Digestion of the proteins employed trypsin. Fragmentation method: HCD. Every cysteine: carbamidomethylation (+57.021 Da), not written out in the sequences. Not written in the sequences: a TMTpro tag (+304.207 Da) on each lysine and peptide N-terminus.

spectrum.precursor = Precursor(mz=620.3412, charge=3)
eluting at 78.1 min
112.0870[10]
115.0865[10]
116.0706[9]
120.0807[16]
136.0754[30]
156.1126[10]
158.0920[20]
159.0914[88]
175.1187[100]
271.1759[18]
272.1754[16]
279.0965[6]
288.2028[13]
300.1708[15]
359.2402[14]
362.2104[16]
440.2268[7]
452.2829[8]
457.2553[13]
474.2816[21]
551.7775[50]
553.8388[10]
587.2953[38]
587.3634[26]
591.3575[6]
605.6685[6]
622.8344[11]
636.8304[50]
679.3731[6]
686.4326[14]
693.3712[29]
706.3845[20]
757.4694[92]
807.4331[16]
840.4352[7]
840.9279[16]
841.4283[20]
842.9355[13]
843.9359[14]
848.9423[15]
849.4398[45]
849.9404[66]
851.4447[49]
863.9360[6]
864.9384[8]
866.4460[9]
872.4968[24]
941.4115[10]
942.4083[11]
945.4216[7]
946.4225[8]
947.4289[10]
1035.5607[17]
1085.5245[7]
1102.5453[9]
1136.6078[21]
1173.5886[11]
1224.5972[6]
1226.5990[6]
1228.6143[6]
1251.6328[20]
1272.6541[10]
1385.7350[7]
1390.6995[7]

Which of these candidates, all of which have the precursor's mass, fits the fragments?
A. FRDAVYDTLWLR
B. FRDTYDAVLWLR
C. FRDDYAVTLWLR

Choice B, FRDTYDAVLWLR.

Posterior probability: 0.99
Fragment matches:
112.0870	imm(R-NH3)
120.0807	imm(F)
136.0754	imm(Y)
158.0920	y1-NH3
159.0914	imm(W)
175.1187	y1
271.1759	y2-NH3
272.1754	int LW-CO
279.0965	int YD
288.2028	y2
300.1708	int LW
362.2104	b3++
452.2829	b1
457.2553	y3-NH3
474.2816	y3
551.7775	b6++
587.2953	b7++
587.3634	y4
591.3575	b2-NH3
636.8304	b8++
686.4326	y5
693.3712	b9++
706.3845	b3-NH3
757.4694	y6
807.4331	b4-NH3
872.4968	y7
1035.5607	y8
1085.5245	b6-NH3
1102.5453	b6
1136.6078	y9
1173.5886	b7
1251.6328	y10
1272.6541	b8
1385.7350	b9
1390.6995	y11-NH3